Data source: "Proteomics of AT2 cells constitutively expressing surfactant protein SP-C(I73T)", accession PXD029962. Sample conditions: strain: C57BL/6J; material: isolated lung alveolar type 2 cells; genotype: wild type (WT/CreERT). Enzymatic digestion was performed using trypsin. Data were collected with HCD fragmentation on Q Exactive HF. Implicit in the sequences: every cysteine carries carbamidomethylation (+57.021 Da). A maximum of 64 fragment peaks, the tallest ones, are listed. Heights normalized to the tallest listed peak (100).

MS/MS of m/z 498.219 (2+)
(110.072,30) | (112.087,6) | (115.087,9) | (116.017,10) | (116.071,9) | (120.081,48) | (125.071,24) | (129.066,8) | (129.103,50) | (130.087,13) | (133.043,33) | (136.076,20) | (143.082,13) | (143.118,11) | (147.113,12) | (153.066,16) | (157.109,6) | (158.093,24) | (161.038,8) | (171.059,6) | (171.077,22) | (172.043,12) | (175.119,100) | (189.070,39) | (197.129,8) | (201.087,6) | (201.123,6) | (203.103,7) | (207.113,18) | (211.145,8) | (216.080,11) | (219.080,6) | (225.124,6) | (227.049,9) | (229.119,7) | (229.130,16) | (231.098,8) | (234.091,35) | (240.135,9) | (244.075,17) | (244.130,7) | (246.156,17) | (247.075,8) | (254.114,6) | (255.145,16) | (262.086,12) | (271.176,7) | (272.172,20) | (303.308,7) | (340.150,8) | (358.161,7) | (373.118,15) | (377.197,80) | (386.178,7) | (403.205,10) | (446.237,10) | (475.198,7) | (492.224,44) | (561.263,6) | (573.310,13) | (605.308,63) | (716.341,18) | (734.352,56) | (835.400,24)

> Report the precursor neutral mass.
With 1.00728 as the proton mass, (m/z − 1.00728) × 2 = 994.423 Da.

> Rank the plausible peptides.
#1 CTELDMAR (prob. 0.99)

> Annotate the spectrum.
imm R-NH3 112.087
a1 133.043
y1-H2O 157.109
y1-NH3 158.093
y1 175.119
internal LD-CO 201.123
internal TE-CO 203.103
internal DM-CO 219.080
internal LD 229.119
y2-NH3 229.130
internal TE 231.098
a2 234.091
b2-H2O 244.075
y2 246.156
internal DM 247.075
b2 262.086
internal ELD-H2O 340.150
internal ELD 358.161
b3-H2O 373.118
y3 377.197
y4-NH3 475.198
y4 492.224
y5 605.308
y6-H2O 716.341
y6 734.352
y7 835.400

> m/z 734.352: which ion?
It is y6 at m/z 734.352: the last 6 residues (ELDMAR), charge 1+.

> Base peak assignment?
The ion observed at m/z 175.119 is y1. It represents the last residue (R), charge 1+.

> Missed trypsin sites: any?
None.